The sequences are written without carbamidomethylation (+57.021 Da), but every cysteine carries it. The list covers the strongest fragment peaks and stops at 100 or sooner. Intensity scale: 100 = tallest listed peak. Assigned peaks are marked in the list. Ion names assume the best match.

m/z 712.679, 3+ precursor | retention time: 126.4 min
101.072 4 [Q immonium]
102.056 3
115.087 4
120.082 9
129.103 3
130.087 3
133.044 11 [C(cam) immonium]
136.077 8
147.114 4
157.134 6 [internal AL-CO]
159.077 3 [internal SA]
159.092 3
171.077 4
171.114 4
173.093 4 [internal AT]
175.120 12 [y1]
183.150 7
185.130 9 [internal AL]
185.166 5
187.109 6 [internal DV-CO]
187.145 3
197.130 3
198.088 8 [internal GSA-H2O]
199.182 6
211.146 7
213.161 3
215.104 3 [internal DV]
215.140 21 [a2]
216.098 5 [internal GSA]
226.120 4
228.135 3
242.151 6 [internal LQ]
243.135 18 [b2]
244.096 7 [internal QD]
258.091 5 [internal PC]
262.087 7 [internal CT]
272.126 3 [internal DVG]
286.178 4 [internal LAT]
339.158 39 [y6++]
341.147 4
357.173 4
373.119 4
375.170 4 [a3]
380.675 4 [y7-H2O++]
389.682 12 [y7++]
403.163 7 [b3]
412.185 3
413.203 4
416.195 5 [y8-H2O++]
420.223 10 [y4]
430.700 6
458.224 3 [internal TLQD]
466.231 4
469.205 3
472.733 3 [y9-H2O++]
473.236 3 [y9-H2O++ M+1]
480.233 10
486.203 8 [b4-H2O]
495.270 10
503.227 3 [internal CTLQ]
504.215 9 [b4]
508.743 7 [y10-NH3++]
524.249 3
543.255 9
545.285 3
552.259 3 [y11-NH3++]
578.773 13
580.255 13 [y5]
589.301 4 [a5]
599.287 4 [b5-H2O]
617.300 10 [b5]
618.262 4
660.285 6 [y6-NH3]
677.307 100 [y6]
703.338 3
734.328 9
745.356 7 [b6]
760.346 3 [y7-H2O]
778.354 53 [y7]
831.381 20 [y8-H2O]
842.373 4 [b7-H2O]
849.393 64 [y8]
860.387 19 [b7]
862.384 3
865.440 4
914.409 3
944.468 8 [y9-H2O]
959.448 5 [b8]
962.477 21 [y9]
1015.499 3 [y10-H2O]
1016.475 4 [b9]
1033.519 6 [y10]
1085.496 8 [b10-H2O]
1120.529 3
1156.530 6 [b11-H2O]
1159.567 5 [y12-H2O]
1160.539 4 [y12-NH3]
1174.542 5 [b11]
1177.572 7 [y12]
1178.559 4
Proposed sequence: IQ[+0.9840]CTLQDVGSALATPCSSAR (secure)
Protein match: Corrinoid adenosyltransferase MMAB (MMAB, Q96EY8)
Protein positions: 117-136
Organism: Homo sapiens
Residues whose order the peaks leave open: I1-Q2, S17-A19

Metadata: Sample: Homo sapiens. Conditions of this sample: method: Q Exactive, LC-MS/MS. The enzyme used for digestion was trypsin. Peptides were fragmented with HCD.